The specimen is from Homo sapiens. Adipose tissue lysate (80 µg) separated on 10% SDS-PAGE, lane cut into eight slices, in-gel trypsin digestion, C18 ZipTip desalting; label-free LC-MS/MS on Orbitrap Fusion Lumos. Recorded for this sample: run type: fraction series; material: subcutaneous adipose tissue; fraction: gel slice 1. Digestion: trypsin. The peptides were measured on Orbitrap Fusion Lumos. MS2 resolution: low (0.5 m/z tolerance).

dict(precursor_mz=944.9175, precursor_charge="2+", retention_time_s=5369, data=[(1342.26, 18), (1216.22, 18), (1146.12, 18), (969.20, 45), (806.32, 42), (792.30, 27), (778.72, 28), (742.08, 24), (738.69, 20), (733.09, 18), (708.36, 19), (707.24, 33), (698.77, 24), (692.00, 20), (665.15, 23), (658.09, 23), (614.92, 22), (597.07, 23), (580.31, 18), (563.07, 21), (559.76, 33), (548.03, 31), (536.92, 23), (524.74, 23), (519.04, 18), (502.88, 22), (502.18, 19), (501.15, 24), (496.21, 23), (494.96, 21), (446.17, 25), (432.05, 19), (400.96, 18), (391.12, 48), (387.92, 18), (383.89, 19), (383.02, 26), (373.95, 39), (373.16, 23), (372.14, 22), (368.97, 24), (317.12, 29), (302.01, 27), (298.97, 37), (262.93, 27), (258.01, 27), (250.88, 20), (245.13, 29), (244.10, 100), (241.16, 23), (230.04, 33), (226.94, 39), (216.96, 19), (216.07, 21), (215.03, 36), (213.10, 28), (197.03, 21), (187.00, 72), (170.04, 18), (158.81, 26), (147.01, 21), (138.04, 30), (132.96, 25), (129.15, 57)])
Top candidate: GEDQEM(+15.99)DVYVSTQFPK (near certain)
PTMs: oxidation on M6 | Formula: C81H121N19O31S | Backbone bonds with an ion: 7 of 15 | Source protein: Aldehyde oxidase (AOX1, Q06278) | Organism: Homo sapiens
What each peak is:
- y1, 147.01
- y2, 244.10
- y3, 391.12
- y6, 707.24
- y7, 806.32
- b2, 187.00
- b3, 302.01
- y3-H2O, 373.16
- y4-H2O, 501.15
- y6 M+1, 708.36